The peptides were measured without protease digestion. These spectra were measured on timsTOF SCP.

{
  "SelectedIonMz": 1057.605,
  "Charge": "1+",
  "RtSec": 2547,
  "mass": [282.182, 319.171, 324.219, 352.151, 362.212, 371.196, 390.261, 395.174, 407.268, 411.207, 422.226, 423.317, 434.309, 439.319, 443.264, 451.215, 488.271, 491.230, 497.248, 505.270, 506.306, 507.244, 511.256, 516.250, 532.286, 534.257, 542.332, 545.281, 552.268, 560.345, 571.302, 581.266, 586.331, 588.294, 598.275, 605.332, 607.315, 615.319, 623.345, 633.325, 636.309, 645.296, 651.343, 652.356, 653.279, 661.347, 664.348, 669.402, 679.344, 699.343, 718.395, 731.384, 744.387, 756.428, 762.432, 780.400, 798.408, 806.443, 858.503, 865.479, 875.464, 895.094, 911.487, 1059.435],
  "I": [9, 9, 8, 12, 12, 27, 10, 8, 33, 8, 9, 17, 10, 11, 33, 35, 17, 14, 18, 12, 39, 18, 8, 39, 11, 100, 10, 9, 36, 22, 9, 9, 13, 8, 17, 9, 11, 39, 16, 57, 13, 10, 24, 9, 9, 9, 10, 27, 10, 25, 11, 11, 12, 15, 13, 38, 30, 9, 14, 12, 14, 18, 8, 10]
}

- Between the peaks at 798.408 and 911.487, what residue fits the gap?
  The observed gap, 113.079, agrees with the residue mass of leucine or isoleucine (L/I), 113.084.

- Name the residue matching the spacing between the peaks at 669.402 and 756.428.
  With a residue mass of 87.032, serine (S) matches the gap of 87.026.

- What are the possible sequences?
  TVTSYVFLK - 99%

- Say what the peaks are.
  407.268 = y3 | 669.402 = y5 | 756.428 = y6 | 552.268 = b5 | 651.343 = b6 | 798.408 = b7 | 911.487 = b8 | 371.196 = b4-H2O | 534.257 = b5-H2O | 633.325 = b6-H2O | 780.400 = b7-H2O | 623.345 = a6 | 352.151 = int TSY | 451.215 = int VTSY | 497.248 = int SYVF | 652.356 = b6+i

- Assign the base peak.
  What appears at m/z 534.257 is b5-H2O, namely the first 5 residues (TVTSY), charge 1+ after loss of water.

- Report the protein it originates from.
  ATP-binding cassette sub-family B member 6 (ABCB6, Q9NP58), residues 305 to 313.

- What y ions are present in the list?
  y3, y5 and y6.